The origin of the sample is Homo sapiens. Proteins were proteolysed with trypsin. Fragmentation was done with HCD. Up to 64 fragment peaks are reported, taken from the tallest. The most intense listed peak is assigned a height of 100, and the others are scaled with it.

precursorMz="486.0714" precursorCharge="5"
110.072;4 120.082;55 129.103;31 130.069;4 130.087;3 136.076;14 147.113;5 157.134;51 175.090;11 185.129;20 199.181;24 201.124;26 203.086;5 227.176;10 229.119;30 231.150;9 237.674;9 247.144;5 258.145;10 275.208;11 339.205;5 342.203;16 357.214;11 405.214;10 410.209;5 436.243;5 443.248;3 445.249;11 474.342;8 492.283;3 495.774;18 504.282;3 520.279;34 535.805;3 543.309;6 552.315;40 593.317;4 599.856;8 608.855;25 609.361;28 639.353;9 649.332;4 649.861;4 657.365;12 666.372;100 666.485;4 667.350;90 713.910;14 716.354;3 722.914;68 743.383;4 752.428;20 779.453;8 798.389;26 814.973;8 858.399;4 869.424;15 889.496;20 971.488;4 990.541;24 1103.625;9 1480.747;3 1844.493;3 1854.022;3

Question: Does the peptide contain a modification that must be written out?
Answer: Modifications to report: none.

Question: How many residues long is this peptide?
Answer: Peptide length = 20 residues.

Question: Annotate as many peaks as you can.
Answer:
* 147.11 = y1 +K
* 275.21 = y2 +K
* 474.34 = y4 +AK
* 237.67 = y4++
* 752.43 = y6 +YD
* 889.50 = y7 +H
* 445.25 = y7++
* 990.54 = y8 +T
* 495.77 = y8++
* 1103.63 = y9 +L
* 552.32 = y9++
* 608.86 = y10++ +I
* 666.37 = y11++ +D
* 722.91 = y12++ +I
* 779.45 = y13++ +I
* 814.97 = y14++ +A
* 258.15 = b2 +KE
* 357.21 = b3 +V
* 520.28 = b4 +Y
* 667.35 = b5 +F
* 798.39 = b6 +M
* 869.42 = b7 +A
* 129.10 = y1-H2O
* 130.09 = y1-NH3
* 436.24 = y7-H2O++
* 543.31 = y9-H2O++
* 599.86 = y10-H2O++
* 657.37 = y11-H2O++
* 713.91 = y12-H2O++
* 339.21 = b3-H2O
* 649.33 = b5-H2O
* 492.28 = a4
* 639.35 = a5
* 157.13 = AI-CO internal
* 175.09 = MA-CO internal
* 185.13 = AI internal
* 199.18 = II-CO internal
* 201.12 = EV-CO internal
* 203.09 = MA internal
* 227.18 = II internal
* 229.12 = EV internal
* 342.20 = IID internal
* 410.21 = VYF internal
* 443.25 = DILT internal
* 110.07 = immonium H
* 120.08 = immonium F
* 136.08 = immonium Y
* 609.36 = y10++ 13C

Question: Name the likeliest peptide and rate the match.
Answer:
- KEVYFMAIIDILTHYDAKKK, 0.99

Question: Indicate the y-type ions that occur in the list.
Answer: y1, y2, y4, y6, y7, y8, y9, y10, y11, y12, y13 and y14.

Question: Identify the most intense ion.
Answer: The peak at m/z 666.372 is the ion y11++, which here means the last 11 residues (DILTHYDAKKK), charge 2+.

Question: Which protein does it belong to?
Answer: Phosphatidylinositol 5-phosphate 4-kinase type-2 alpha (PIP4K2A, P48426), residues 350 to 369.